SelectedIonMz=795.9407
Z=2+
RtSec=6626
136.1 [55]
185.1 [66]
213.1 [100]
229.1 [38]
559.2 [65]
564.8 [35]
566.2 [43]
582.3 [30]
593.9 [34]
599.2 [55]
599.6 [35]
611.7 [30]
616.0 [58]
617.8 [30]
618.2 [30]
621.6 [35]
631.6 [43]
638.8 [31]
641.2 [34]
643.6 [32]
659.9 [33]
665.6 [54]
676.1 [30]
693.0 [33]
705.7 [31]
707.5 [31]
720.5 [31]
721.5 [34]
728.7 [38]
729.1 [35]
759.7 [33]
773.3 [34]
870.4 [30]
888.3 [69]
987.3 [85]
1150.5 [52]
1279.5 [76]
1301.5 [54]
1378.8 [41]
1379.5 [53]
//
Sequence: VIVEYVDTLTPVSR (confidence 99%)
Mods: none
Formula: C72H119N17O23
Intensity explained: 34%
Protein: Glutathione S-transferase (H16_A3125, Q0K721)
Observed mass: 1589.867 Da
Identified fragments: 559.2 y5, 773.3 y7 +TL, 888.3 y8 +D, 987.3 y9 +V, 1150.5 y10 +Y, 1279.5 y11 +E, 213.1 b2 +VI, 185.1 a2, 136.1 immonium Y

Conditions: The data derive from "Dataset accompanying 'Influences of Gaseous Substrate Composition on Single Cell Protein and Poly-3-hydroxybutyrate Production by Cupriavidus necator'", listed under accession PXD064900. Sample source (organism): Cupriavidus necator H16. The sample: strain: H16 (ATCC 17699); material: cell pellet; medium: defined minimal medium DSM 55 modified. Protease for the digest: trypsin. These spectra were measured on Orbitrap Fusion Lumos. Fragment tolerance: 0.5 m/z.